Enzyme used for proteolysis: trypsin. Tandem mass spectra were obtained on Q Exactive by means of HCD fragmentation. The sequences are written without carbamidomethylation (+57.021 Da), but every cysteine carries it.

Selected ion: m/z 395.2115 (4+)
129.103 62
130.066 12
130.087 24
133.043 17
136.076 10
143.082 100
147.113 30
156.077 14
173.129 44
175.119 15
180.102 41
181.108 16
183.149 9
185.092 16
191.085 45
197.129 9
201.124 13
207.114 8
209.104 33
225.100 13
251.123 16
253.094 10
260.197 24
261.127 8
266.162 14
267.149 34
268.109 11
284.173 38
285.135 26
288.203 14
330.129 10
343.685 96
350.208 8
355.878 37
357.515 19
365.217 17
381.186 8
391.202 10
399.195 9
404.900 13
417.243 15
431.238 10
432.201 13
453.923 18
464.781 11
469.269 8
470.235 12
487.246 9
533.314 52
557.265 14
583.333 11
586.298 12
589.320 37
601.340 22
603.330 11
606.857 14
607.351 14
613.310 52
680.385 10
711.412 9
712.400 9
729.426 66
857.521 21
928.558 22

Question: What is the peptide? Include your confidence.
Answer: SMFFHAKPSREIK
Probability: 0.99
Could also be: n/a

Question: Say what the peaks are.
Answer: {"y_1 +K": 147.113, "y_2 +I": 260.197, "y_6": 729.426, "y_6 2+": 365.217, "y_7 +K": 857.521, "y_8 +A": 928.558, "y_8 2+": 464.781, "y_9 2+ +H": 533.314, "y_9 3+": 355.878, "y_10 3+ +F": 404.900, "y_11 2+ +F": 680.385, "y_11 3+": 453.923, "y_1-H2O": 129.103, "y_1-NH3": 130.087, "y_6-H2O": 711.412, "y_6-NH3": 712.400, "b_10-H2O 2+": 586.298, "a_2": 191.085, "internal FFH": 432.201, "internal PSRE": 470.235}

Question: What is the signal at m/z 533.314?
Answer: m/z 533.314: y_9 2+, the last 9 residues (HAKPSREIK), charge 2+.

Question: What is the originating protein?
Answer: Thiamine transporter 2 (SLC19A3, Q9BZV2), residues 196 to 208.